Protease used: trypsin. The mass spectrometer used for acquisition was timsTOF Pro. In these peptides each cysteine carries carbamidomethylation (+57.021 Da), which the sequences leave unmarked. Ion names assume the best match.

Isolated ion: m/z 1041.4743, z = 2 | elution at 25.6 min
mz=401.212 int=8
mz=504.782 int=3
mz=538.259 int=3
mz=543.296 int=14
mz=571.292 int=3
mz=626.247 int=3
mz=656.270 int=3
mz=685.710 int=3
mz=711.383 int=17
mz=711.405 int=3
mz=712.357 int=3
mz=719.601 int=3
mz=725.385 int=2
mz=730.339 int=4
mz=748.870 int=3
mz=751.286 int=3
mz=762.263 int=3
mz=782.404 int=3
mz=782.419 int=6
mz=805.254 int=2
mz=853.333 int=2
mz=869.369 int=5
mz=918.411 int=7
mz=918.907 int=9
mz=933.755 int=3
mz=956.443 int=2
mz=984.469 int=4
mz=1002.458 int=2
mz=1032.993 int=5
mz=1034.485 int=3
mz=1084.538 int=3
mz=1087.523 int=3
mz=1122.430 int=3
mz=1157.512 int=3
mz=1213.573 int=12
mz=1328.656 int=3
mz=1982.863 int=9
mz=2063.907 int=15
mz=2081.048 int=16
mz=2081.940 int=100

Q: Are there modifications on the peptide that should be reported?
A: No.

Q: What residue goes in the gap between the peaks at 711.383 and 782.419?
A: The residue mass of alanine (A) is 71.037, which matches the gap of 71.036.

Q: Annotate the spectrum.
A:
* 401.212 = y3
* 538.259 = b4
* 543.296 = y5
* 711.383 = y7
* 751.286 = b6-NH3
* 782.419 = y8
* 869.369 = b7
* 918.411 = y17^2
* 918.907 = y17^2 13C
* 984.469 = y10
* 1213.573 = y12
* 1982.863 = y18
* 2081.940 = precursor

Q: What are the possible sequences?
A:
1. VFYQDDTQTSDAPAAAEPR - 99%